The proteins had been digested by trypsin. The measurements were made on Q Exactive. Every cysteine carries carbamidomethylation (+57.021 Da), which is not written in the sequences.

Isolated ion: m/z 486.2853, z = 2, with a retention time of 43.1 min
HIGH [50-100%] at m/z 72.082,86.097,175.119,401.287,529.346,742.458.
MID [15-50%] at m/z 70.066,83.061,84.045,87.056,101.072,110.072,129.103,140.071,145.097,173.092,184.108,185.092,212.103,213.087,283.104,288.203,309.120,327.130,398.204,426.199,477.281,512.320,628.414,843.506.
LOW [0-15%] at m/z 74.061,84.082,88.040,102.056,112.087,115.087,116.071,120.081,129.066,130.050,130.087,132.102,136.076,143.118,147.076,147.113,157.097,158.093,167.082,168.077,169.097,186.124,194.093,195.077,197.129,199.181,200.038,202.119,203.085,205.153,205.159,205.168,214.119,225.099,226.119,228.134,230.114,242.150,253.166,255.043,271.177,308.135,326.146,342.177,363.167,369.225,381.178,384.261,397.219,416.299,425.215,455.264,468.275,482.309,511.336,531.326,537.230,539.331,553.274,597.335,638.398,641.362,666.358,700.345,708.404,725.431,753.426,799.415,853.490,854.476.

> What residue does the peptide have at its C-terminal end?
Arginine, i.e. R.

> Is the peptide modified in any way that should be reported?
No, none.

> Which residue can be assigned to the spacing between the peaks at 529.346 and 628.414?
The difference is 99.068, which corresponds to valine (V), residue mass 99.068.

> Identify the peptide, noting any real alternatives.
QTNVQLIR [very high, 99%]

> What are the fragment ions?
- 529.346: y4
- 175.119: y1
- 86.097: imm L/I
- 72.082: imm V
- 742.458: y6
- 401.287: y3
- 101.072: a1
- 288.203: y2
- 84.045: imm Q-NH3
- 628.414: y5
- 327.130: b3-NH3
- 512.320: y4-NH3
- 87.056: imm N
- 212.103: b2-H2O
- 213.087: b2-NH3
- 477.281: prec-H2O^2+
- 426.199: b4-NH3
- 843.506: y7
- 230.114: b2
- 186.124: NV-CO internal
- 326.146: b3-H2O
- 74.061: imm T
- 202.119: a2
- 158.093: y1-NH3
- 271.177: y2-NH3
- 511.336: y4-H2O
- 553.274: b5-H2O
- 112.087: imm R-NH3
- 725.431: y6-NH3
- 425.215: b4-H2O
- 666.358: b6-H2O
- 214.119: NV internal
- 455.264: NVQL internal
- 342.177: NVQ internal
- 384.261: y3-NH3
- 228.134: VQ internal
- 242.150: QL internal

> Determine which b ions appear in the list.
b2.